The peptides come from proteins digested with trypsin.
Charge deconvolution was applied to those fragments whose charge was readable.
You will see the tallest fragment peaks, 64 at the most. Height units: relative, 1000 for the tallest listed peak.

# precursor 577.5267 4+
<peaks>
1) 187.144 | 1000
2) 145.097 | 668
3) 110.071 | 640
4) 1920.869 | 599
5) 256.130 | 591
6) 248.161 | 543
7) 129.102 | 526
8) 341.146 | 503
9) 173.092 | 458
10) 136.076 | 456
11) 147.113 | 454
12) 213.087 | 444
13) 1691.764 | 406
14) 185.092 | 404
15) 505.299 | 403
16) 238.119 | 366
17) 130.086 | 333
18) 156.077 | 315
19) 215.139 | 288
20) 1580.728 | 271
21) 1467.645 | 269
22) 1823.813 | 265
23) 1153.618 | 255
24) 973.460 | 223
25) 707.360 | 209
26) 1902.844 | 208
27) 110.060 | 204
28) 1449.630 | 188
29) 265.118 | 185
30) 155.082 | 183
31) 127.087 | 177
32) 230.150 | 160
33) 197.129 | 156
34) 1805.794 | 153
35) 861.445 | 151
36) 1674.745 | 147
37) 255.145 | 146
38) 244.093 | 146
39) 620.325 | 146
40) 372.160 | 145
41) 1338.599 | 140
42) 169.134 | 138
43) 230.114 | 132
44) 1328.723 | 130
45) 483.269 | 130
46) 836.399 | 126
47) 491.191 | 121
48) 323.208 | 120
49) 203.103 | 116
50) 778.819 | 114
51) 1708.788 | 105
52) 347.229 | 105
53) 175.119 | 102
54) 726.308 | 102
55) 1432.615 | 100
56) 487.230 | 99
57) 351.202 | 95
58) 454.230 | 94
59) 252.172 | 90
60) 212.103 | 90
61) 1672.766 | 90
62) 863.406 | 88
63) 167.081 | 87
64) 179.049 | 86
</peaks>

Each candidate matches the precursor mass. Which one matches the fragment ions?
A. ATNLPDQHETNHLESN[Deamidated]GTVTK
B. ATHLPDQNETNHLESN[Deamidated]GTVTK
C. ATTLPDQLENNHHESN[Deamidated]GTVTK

ATTLPDQLENNHHESN[Deamidated]GTVTK, listed as C. Count of matched b and y ions: 8 for A, 9 for B and 16 for C.

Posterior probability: 0.99
Marked peaks:
- y1, 147.113
- y2, 248.161
- y3, 347.229
- y5, 505.299
- y6, 620.325
- y7, 707.360
- y8, 836.399
- y9, 973.460
- y9++, 487.230
- y12, 1338.599
- y13, 1467.645
- y14, 1580.728
- y15, 1708.788
- y16, 1823.813
- y17, 1920.869
- b2, 173.092
- y1-H2O, 129.102
- y1-NH3, 130.086
- y2-H2O, 230.150
- y13-H2O, 1449.630
- y15-NH3, 1691.764
- y16-H2O, 1805.794
- y17-H2O, 1902.844
- b2-H2O, 155.082
- b3-H2O, 256.130
- a2, 145.097
- int. PD-CO, 185.092
- int. TL-CO, 187.144
- int. TL-H2O, 197.129
- int. TT, 203.103
- int. PD, 213.087
- int. TL, 215.139
- int. DQ, 244.093
- int. PDQ, 341.146
- int. LPDQ, 454.230
- Imm-H, 110.071